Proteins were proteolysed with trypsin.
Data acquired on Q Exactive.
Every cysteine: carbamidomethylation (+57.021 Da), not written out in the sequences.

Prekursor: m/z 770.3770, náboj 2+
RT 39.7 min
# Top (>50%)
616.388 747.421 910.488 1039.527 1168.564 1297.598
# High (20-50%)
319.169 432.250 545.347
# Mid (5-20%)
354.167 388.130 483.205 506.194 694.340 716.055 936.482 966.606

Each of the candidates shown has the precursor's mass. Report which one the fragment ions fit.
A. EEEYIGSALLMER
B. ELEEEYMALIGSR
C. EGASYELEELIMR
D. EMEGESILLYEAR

The peptide is ELEEEYMALIGSR (B). Matched b and y fragment ions: 1 for A, 9 for B, 0 for C and 0 for D.

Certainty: 99%
Peak assignments:
m/z 319.169: y3
m/z 432.250: y4
m/z 545.347: y5
m/z 616.388: y6
m/z 747.421: y7
m/z 910.488: y8
m/z 1039.527: y9
m/z 1168.564: y10
m/z 1297.598: y11
m/z 354.167: b3-H2O
m/z 483.205: b4-H2O